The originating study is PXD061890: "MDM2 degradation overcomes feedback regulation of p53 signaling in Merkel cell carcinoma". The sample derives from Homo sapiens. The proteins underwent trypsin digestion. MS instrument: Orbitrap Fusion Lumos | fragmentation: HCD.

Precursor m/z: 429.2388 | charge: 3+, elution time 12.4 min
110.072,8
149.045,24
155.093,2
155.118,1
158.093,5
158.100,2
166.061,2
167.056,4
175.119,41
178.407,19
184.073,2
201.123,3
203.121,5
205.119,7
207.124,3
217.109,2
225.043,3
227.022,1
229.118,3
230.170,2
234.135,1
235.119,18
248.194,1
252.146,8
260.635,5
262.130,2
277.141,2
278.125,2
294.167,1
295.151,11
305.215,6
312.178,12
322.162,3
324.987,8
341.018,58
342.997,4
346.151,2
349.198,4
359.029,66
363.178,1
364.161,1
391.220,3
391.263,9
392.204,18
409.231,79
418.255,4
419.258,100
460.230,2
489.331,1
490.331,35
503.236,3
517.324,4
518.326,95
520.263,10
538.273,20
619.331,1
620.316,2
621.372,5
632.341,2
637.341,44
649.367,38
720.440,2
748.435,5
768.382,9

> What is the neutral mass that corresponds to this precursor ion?
1284.695 Da, obtained as 3 × (m/z − 1.00728).

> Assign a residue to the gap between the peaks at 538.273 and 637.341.
The gap is 99.068, which matches valine (V), residue mass 99.068.

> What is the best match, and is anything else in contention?
[+304.2071]-NVMVEPHR
Chance of being right: 0.99

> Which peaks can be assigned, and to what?
immonium H at 110.072; y1-NH3+ at 158.093; y1+ at 175.119; VE-CO internal at 201.123; y3++ at 205.119; PH-CO internal at 207.124; VE internal at 229.118; PH internal at 235.119; y4-H2O++ at 260.635; y2-H2O+ at 294.167; y2-NH3+ at 295.151; cleaved tag at 305.215; y2+ at 312.178; EPH-H2O internal at 346.151; EPH internal at 364.161; y3-H2O+ at 391.220; a1+ at 391.263; y3-NH3+ at 392.204; y3+ at 409.231; b1+ at 419.258; a2+ at 490.331; b2+ at 518.326; y4-H2O+ at 520.263; y4+ at 538.273; y5-H2O+ at 619.331; y5-NH3+ at 620.316; a3+ at 621.372; b3-NH3+ at 632.341; y5+ at 637.341; b3+ at 649.367; a4+ at 720.440; b4+ at 748.435; y6+ at 768.382

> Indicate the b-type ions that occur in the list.
b1, b2, b3 and b4.

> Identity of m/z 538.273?
m/z 538.273 represents y4+, namely the last 4 residues (EPHR), charge 1+.